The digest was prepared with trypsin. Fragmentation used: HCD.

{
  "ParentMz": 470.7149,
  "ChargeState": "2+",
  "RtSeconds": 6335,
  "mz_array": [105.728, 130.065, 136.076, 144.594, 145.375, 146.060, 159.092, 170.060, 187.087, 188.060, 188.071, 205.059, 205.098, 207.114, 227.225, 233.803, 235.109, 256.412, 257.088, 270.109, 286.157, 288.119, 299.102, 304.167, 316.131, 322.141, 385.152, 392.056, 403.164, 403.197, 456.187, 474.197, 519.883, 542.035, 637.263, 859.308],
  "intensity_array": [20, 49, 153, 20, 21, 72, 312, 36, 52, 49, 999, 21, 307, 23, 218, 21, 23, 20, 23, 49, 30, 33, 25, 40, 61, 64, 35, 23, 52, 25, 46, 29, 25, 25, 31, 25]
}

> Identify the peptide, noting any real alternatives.
WESAYVW
Estimated confidence: secure, 99%

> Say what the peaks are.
{"imm(Y)": 136.076, "imm(W)": 159.092, "y1-18": 187.087, "y1": 205.098, "int. ESA-18": 270.109, "y2-18": 286.157, "int. ESA": 288.119, "y2": 304.167, "b2": 316.131, "int. SAY": 322.141, "b3-18": 385.152, "b3": 403.164, "b4-18": 456.187, "b4": 474.197, "b5": 637.263}

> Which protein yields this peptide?
Zygote arrest protein 1 (zar1, Q7T3T8), residues 244 to 250.

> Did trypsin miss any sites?
No.

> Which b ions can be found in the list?
b2, b3, b4 and b5.